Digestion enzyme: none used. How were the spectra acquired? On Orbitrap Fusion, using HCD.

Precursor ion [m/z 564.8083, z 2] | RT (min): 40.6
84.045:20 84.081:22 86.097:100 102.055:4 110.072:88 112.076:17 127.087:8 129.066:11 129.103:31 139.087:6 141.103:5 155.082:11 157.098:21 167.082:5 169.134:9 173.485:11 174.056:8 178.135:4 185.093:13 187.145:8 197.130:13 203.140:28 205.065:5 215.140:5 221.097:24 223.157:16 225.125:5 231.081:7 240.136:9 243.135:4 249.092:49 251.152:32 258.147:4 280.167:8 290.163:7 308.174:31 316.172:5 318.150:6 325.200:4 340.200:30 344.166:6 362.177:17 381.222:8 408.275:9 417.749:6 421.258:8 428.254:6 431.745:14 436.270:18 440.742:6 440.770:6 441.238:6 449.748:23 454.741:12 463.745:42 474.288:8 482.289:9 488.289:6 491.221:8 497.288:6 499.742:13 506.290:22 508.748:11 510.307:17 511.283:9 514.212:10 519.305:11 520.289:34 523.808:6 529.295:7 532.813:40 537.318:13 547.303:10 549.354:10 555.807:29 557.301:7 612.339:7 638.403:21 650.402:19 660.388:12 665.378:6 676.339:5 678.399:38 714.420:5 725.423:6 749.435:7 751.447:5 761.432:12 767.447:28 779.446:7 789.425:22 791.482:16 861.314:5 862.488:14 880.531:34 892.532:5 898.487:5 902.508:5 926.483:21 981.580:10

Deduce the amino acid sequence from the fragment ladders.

With a charge of 2+, the precursor at m/z 564.8083 amounts to 1127.602 Da as a neutral molecule.

With water plus a proton (19.018) as the starting point, the y ladder from the C-terminus reads:
y2 203.140: +184.122 = a gap consistent with A + L/I
y3 340.200: +137.060 = H
y5 510.307: +170.107 = a gap consistent with A + V, or G + L/I
y6 638.403: +128.096 = K
y7 767.447: +129.044 = E
y8 880.531: +113.084 = L/I
y9 981.580: +101.049 = T
Step from the last y ion to MH+: 147.03 = M(+15.99)

b ions read from the N-terminal end; the starting point is a proton (1.007):
b2 249.092: +248.085 = a gap consistent with M(+15.99) + T
b3 362.177: +113.085 = L/I
b4 491.221: +129.044 = E
b6 676.339: +185.118 = a gap consistent with G + K
b7 789.425: +113.086 = L/I
b8 926.483: +137.058 = H
Step from the last b ion to MH+ less water: 184.12 = a gap consistent with A + L/I

Across the two ladders, b 676.339 to the complement of y 510.307: 57.03 = G

Putting the steps together: M(ox)TLEKGLH[gap 184.122]. This is not a full sequence. Leu and Ile weigh the same, so both are written L.

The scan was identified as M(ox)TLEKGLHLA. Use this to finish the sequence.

LA accounts for the 184.122 gap (calc. 184.121).
Its calculated mass is 1127.601 Da, and the precursor gives 1127.602.

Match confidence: 99%
Annotated peaks: 203.14 = y2+, 340.20 = y3+, 510.31 = y5+, 638.40 = y6+, 767.45 = y7+, 880.53 = y8+, 440.77 = y8++, 981.58 = y9+, 249.09 = b2+, 362.18 = b3+, 491.22 = b4+, 676.34 = b6+, 789.43 = b7+, 926.48 = b8+, 463.75 = b8++, 520.29 = b9++, 749.44 = y7-H2O+, 482.29 = y9-H2O++, 185.09 = b2-CH4SO+, 231.08 = b2-H2O+, 344.17 = b3-H2O+, 612.34 = b6-CH4SO+, 725.42 = b7-CH4SO+, 862.49 = b8-CH4SO+, 454.74 = b8-H2O++, 511.28 = b9-H2O++, 221.10 = a2+, 761.43 = a7+, 898.49 = a8+, 532.81 = p-CH4SO++, 555.81 = p-H2O++, 187.15 = internal TL-CO, 197.13 = internal TL-H2O, 215.14 = internal TL, 223.16 = internal LH-CO, 225.13 = internal LE-H2O, 240.14 = internal EK-H2O, 243.14 = internal LE, 251.15 = internal LH, 258.15 = internal EK, 308.17 = internal GLH, 421.26 = internal GLHL, 428.25 = internal LEKG, 436.27 = internal KGLH, 84.05 = immonium E-H2O, 84.08 = immonium K-NH3, 86.10 = immonium L/I, 102.06 = immonium E, 110.07 = immonium H